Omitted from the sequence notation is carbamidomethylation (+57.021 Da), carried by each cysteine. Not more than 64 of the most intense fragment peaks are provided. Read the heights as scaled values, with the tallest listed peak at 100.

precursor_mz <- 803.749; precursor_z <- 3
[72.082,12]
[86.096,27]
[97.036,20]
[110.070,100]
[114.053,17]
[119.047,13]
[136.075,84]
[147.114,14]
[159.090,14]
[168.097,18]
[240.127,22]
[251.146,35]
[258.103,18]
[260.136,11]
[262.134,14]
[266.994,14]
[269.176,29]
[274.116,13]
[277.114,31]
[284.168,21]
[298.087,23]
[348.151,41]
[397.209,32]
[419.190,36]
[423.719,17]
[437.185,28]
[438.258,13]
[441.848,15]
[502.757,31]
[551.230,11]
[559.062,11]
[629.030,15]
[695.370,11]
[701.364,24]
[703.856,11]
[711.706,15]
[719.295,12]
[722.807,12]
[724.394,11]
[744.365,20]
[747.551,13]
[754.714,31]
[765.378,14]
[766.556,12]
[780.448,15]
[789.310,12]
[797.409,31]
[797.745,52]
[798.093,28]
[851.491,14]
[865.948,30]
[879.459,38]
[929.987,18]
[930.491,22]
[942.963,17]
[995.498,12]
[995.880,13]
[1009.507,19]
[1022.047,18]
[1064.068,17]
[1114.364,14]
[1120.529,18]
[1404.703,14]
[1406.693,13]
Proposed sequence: no peptide assigned

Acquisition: The sample originates from Morus alba. Sample conditions: material: suspension culture cells; extract: total protein, phenol extraction, tryptic digest; treatment: control (unelicited); time: 72 h. Peptides were produced with trypsin as the protease. Peptides were fragmented with CID and the spectra were recorded on 6550 iFunnel Q-TOF LC/MS.